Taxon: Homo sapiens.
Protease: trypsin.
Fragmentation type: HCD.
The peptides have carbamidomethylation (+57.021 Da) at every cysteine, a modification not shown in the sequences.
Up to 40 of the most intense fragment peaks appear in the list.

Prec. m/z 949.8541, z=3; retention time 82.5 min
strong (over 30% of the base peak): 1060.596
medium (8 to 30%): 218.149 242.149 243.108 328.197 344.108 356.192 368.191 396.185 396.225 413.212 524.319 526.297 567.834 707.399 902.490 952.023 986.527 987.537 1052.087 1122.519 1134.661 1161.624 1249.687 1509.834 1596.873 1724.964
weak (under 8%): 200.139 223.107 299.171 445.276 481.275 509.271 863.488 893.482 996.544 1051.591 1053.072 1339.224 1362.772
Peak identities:
| m/z | ion |
|---|---|
| 218.15 | y2 +AK |
| 445.28 | y5 +GAV |
| 524.32 | y10^2 |
| 1134.66 | y11 +S |
| 567.83 | y11^2 |
| 1249.69 | y12 +D |
| 1362.77 | y13 +L |
| 1509.83 | y14 +F |
| 1596.87 | y15 +S |
| 1724.96 | y16 +K |
| 1060.60 | y20^2 |
| 1161.62 | y22^2 +SD |
| 1339.22 | y26^2 |
| 242.15 | b3 +AVA |
| 299.17 | b4 +G |
| 413.21 | b5 +N |
| 526.30 | b6 +I |
| 200.14 | y2-H2O |
| 1051.59 | y20-H2O^2 |
| 1052.09 | y20-NH3^2 |
| 396.19 | b5-NH3 |
| 509.27 | b6-NH3 |
| 243.11 | int(AGN) |
| 356.19 | int(AGNI) |
| 396.23 | int(PGLQ) |
Best hit: AVAGNISDPGLQKSFLDSGYRILGAVAK (confidence 99%)
Error: +4.0 ppm | Explained intensity: 73% | Protein: Vinculin (VCL, P18206) | Residues whose order the peaks leave open: A1-V2, S7-D8, P9-Q12, G19-L23, G24-V26, A27-K28